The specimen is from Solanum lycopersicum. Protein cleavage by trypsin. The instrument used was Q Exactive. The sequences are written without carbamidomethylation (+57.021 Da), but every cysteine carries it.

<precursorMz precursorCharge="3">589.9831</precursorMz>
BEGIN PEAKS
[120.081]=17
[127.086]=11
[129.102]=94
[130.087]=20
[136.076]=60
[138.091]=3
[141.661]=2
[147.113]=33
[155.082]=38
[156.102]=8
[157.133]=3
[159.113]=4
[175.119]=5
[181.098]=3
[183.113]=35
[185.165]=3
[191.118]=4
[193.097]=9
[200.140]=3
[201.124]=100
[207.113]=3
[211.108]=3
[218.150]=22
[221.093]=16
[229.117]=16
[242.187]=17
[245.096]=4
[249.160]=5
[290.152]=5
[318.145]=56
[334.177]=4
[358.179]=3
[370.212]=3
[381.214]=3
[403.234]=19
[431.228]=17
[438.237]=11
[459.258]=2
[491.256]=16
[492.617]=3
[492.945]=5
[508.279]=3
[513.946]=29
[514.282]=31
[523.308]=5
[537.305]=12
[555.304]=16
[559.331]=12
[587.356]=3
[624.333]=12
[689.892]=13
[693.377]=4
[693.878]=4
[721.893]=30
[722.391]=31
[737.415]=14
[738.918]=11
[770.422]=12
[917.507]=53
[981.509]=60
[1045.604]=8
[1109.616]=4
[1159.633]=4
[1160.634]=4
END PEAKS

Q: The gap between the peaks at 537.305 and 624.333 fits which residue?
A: The gap amounts to 87.028; the matching residue is serine (S) at residue mass 87.032.

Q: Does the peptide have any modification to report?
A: Yes. Modification(s): oxidation on M9.

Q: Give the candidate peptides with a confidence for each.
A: {"EVPGYLKPM[+15.9949]LSVGYAK": "99%"}

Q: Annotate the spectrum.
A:
127.086	int(PG-CO)
129.102	y1-H2O
130.087	y1-NH3
136.076	imm. Y
147.113	y1
155.082	int(PG)
193.097	int(GY-CO)
200.140	y2-H2O
201.124	a2
211.108	b2-H2O
218.150	y2
221.093	int(GY)
229.117	b2
242.187	int(LK)
245.096	int(PM[+15.9949])
318.145	int(PGY)
334.177	int(GYL)
358.179	int(PM[+15.9949]L)
381.214	y3
431.228	int(PGYL)
438.237	y4
459.258	y9-CH4SO++
491.256	y9++
513.946	y14+++
514.282	y14+++ isotope
523.308	y10-CH4SO++
537.305	y5
555.304	y10++
624.333	y6
689.892	y13-CH4SO++
693.377	y12++
693.878	y12++ isotope
721.893	y13++
722.391	y13++ isotope
737.415	y7
770.422	y14++
917.507	y9-CH4SO
981.509	y9
1045.604	y10-CH4SO
1109.616	y10